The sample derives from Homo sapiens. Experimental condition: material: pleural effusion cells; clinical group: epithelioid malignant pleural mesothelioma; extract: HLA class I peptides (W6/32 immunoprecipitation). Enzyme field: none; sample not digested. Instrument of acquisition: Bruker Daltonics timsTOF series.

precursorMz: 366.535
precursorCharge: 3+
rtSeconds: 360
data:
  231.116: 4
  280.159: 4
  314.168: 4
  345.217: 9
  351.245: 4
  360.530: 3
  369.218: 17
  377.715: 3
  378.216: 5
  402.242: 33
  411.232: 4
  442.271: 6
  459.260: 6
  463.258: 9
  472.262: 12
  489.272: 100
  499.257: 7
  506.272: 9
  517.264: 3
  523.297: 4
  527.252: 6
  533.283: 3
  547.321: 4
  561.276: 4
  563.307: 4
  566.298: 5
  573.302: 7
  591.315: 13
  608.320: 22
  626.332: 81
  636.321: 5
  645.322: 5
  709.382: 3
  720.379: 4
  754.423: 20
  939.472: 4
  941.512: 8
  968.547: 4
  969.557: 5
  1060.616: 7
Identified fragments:
* 345.217 = y3
* 360.530 = precursor-H2O^3
* 377.715 = y7^2
* 402.242 = y4
* 472.262 = b4
* 489.272 = y5
* 591.315 = b5-H2O
* 608.320 = y6-H2O
* 626.332 = y6
* 754.423 = y7
* 968.547 = y9
Peptide: ETLKHSGIGR (very strong)
Modifications: none; Monoisotopic mass: 1096.5989 Da; Bonds covered: 6 of 9; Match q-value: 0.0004; From protein: Protein IWS1 homolog (IWS1, Q96ST2); Location: 650-659; Organism: Homo sapiens; Precursor neutral mass: 1096.583 Da; Order taken from the database: T2-L3, I8-R10